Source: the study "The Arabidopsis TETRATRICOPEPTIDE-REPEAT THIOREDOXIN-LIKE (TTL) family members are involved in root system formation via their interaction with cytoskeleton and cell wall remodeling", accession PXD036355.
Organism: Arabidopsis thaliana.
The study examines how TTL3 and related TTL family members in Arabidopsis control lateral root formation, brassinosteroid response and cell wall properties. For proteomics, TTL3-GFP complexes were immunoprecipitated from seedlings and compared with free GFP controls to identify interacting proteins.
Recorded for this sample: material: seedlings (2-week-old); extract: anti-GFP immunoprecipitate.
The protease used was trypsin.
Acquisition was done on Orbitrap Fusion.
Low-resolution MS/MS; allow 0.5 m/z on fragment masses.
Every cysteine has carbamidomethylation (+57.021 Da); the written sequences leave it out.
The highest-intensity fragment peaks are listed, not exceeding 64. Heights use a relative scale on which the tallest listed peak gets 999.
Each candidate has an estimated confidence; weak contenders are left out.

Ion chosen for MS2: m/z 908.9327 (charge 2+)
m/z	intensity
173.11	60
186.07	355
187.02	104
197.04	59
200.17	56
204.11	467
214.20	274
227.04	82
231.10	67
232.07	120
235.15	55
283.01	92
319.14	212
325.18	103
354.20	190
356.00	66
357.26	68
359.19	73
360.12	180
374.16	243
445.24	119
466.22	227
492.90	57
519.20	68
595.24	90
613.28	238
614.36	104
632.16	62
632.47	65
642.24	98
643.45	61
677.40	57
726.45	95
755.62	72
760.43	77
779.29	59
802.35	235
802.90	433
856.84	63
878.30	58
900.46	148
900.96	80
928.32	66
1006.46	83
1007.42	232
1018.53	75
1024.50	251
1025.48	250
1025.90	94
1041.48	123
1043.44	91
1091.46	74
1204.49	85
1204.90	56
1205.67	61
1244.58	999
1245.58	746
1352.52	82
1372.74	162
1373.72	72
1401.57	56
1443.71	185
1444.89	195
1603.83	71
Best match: NVCAKPEEYIFFDGK
Match confidence: 0.99
Modified residues: only the fixed ones | Molecular formula: C83H121N19O25S | Calculated monoisotopic mass: 1815.8502 Da | Precursor mass error: +0.4 ppm | Intensity explained: 59% | Cleavages seen: 11 of 14 | Observed mass: 1815.851 Da | Order not shown by the fragments: N1-V2, P6-E7, G14-K15
Annotation:
204.11 → y2
319.14 → y3
466.22 → y4
613.28 → y5
726.45 → y6
1018.53 → y8
1244.58 → y10
1372.74 → y11
1443.71 → y12
1603.83 → y13
802.35 → y13²⁺
214.20 → b2
374.16 → b3
928.32 → b8
1091.46 → b9
1204.49 → b10
595.24 → y5-H2O
197.04 → b2-NH3
356.00 → b3-H2O
357.26 → b3-NH3
186.07 → a2
642.24 → a6
445.24 → b4 or y7²⁺
614.36 → y5 iso1
1245.58 → y10 iso1
1373.72 → y11 iso1
1444.89 → y12 iso1